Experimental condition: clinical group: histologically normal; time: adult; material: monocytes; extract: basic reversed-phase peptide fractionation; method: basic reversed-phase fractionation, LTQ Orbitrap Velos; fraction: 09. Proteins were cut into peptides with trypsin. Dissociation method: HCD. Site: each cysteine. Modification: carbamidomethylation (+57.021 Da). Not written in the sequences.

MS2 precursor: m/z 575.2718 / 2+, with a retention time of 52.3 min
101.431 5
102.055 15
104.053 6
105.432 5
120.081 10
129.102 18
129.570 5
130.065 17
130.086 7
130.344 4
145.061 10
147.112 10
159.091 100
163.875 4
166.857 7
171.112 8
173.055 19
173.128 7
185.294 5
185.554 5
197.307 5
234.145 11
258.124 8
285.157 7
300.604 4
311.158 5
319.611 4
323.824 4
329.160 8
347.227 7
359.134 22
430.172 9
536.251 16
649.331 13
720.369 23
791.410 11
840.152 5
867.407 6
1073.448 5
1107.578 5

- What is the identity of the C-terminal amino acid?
  Lysine, written K.

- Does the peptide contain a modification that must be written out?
  Reportable modification: yes; carbamylation on the N-terminus.

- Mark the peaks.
  102.055 [immonium E] | 104.053 [immonium M] | 129.102 [y1-H2O] | 130.086 [y1-NH3] | 145.061 [a1] | 147.112 [y1] | 159.091 [immonium W] | 171.112 [int. LG] | 173.055 [b1] | 234.145 [y2] | 258.124 [int. WA] | 285.157 [int. LGN] | 329.160 [int. WAA] | 359.134 [b2] | 430.172 [b3] | 536.251 [y5] | 649.331 [y6] | 720.369 [y7] | 791.410 [y8]

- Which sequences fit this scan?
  {"[Carbamyl]-EWAALGNMSK": 0.99}